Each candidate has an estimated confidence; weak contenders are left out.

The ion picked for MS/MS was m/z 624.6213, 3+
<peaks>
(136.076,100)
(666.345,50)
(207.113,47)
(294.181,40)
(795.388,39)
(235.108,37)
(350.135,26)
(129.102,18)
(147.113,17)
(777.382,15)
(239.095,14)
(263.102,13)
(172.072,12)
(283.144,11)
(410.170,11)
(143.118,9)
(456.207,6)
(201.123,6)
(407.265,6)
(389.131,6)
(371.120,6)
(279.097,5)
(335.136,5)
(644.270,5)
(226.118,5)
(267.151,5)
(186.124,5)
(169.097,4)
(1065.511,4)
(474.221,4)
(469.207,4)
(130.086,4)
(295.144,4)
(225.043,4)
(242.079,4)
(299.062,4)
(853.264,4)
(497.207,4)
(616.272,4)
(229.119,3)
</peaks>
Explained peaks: 136.076 (immonium Y), 666.345 (y6), 207.113 (a2), 294.181 (y2), 795.388 (y7), 235.108 (b2), 350.135 (b3), 129.102 (y1-H2O), 147.113 (y1), 777.382 (y7-H2O), 263.102 (internal DF), 172.072 (internal GN), 410.170 (internal DFF), 201.123 (internal VE-CO), 407.265 (y3), 389.131 (internal EGSD), 279.097 (internal YD), 335.136 (internal YGN), 644.270 (b5), 267.151 (internal FF-CO), 1065.511 (y10), 469.207 (a4), 130.086 (y1-NH3), 295.144 (internal FF), 497.207 (b4), 616.272 (a5), 229.119 (internal VE)
Match: AYDFFYGNVEGSDIFK
Match confidence: firm, 99%
Molecular formula: C89H118N18O27
Monoisotopic mass: 1870.8414 Da
Precursor mass error: +0.4 ppm
Cleavages seen: 10 of 15
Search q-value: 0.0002
Observed mass: 1870.842 Da

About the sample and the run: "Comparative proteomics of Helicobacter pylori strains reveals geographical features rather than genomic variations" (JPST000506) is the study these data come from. Conditions of this sample: organism: Helicobacter pylori. The digestion used trypsin.